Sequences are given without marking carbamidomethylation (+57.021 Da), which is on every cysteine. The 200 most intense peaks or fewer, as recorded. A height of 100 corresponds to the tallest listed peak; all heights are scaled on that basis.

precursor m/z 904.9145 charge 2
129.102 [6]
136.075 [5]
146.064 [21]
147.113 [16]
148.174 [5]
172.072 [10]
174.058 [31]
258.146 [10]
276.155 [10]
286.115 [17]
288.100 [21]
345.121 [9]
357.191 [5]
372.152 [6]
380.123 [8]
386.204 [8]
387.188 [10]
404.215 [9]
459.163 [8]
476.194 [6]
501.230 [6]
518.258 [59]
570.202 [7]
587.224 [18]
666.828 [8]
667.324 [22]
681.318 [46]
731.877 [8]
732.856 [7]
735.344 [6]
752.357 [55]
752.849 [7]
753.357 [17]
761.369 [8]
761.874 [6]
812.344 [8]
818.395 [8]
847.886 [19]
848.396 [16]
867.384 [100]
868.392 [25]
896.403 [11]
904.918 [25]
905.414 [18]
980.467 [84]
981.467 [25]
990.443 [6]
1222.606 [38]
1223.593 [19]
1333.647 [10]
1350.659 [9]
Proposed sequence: [Acetyl]-MNGNQK[GG]LDAYNQEK
How sure: very strong
Mods: acetylation on the N-terminus and a diglycine remnant of ubiquitin on K6; Molecular formula: C74H117N23O28S; Theoretical neutral mass: 1807.8159 Da; Precursor mass error: -0.8 ppm; Matched intensity: 89%; Protein match: Farnesyl pyrophosphate synthase (Fdps, Q920E5); Residues: 1-14; Stretches of unproven order: none
Peak assignments:
y1-H2O 129.102
immonium Y 136.075
a1 146.064
y1 147.113
internal NG 172.072
b1 174.058
y2-H2O 258.146
y2 276.155
internal NGN 286.115
b2 288.100
b3 345.121
internal NQE 372.152
y3-H2O 386.204
y3-NH3 387.188
y3 404.215
b4 459.163
y4-NH3 501.230
y4 518.258
b5-NH3 570.202
b5 587.224
y10-H2O++ 666.828
y10-NH3++ 667.324
y5 681.318
y11++ 732.856
y6 752.357
y12-NH3++ 752.849
y6 iso1 753.357
y12++ 761.369
y12++ iso1 761.874
b6-NH3 812.344
y13++ 818.395
y7 867.384
y7 iso1 868.392
precursor-NH3++ 896.403
precursor++ 904.918
precursor++ iso1 905.414
y8 980.467
y8 iso1 981.467
y9 1222.606
y10-NH3 1333.647
y10 1350.659

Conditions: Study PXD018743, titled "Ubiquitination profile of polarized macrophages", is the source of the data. Organism of origin: Mus musculus. The study profiles protein ubiquitination in mouse macrophages polarized by different stimuli. Macrophages treated with PBS (control), LPS (pro-inflammatory) or IL-4 (alternative stimulation) were subjected to ubiquitin-remnant (K-ε-GG) peptide enrichment and label-free LC-MS/MS, one run per condition. Protease for the digest: trypsin. MS/MS on Q Exactive, fragmentation by HCD.